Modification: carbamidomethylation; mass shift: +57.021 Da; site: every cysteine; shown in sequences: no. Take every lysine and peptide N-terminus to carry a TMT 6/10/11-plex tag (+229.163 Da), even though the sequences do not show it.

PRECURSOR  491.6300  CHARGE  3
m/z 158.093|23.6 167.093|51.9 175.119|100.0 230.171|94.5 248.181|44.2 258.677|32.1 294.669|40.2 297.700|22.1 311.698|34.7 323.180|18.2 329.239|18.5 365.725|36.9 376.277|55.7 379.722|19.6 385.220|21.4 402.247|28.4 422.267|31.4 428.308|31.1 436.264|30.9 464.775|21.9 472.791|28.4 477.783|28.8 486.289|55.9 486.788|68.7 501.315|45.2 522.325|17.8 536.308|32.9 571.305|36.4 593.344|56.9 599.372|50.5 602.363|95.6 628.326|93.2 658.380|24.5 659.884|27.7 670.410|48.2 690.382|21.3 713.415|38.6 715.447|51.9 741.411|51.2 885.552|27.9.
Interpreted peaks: 175.119 is y1 +R | 402.247 is y3 +NL | 501.315 is y4 +V | 602.363 is y5 +T | 715.447 is y6 +L | 885.552 is y8 +GL | 294.669 is b3^2 +SRD | 323.180 is b4^2 +G | 379.722 is b5^2 +L | 436.264 is b6^2 +L | 486.788 is b7^2 +T | 593.344 is b9^2 +VN | 158.093 is y1-NH3 | 385.220 is y3-NH3 | 571.305 is b3-NH3 | 628.326 is b4-NH3 | 741.411 is b5-NH3 | 477.783 is b7-H2O^2 | 230.171 is tag ion
Likeliest peptide: SRDGLLTVNLR (high)
Modifications: only the fixed ones
Chemical formula: C60[13C]4H114N19[15N]O19
Monoisotopic mass: 1471.8674 Da
Matched intensity: 56%
Backbone bonds with an ion: 8 of 10
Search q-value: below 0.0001
Protein match: Pleckstrin homology domain-containing family B member 1 (Plekhb1, Q9QYE9)
Location: 91-101
Taxon: Mus musculus
Precursor neutral mass: 1471.868 Da
Residues the ladder does not order: S1-D3

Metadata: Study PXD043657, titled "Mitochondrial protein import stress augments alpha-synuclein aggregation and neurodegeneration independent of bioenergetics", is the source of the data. The sample was sourced from Mus musculus. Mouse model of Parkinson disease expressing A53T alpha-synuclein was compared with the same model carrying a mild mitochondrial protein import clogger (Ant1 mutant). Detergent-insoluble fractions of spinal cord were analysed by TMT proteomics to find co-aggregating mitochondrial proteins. The proteins were cleaved with trypsin. The peptides were measured on Orbitrap Fusion Lumos.